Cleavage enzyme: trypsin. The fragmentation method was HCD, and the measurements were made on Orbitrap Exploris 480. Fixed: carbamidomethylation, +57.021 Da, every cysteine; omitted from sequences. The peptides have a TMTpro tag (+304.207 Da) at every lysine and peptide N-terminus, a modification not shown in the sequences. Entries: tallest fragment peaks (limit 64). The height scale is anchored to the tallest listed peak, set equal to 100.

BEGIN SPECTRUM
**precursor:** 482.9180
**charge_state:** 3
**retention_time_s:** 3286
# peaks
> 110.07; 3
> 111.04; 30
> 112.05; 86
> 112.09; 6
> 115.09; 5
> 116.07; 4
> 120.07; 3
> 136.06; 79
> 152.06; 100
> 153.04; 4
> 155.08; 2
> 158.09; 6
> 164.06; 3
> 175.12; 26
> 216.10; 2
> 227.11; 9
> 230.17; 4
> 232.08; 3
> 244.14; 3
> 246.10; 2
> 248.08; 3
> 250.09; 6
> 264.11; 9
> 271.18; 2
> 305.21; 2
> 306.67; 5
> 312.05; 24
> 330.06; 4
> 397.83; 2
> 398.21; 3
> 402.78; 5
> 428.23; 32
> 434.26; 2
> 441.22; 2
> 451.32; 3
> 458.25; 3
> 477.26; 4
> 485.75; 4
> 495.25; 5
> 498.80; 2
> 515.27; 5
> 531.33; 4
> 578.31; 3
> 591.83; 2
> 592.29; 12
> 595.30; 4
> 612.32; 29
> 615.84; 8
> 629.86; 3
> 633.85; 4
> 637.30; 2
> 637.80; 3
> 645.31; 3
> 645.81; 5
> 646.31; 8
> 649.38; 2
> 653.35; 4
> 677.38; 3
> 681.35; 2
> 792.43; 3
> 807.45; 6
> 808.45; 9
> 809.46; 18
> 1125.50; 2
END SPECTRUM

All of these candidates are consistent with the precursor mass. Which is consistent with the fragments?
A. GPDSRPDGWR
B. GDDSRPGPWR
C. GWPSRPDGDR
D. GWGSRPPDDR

Option: B; peptide: GDDSRPGPWR.

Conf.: confident, 99%
Peak labels:
- 112.09: Imm-R-NH3
- 158.09: y1-NH3
- 175.12: y1
- 305.21: intact tag
- 306.67: y5^2
- 398.21: int(SRPG)
- 428.23: y7^2
- 441.22: y3-NH3
- 458.25: y3
- 477.26: b2
- 485.75: y8^2
- 495.25: b7^2
- 515.27: y4
- 592.29: b3
- 595.30: y5-NH3
- 612.32: y5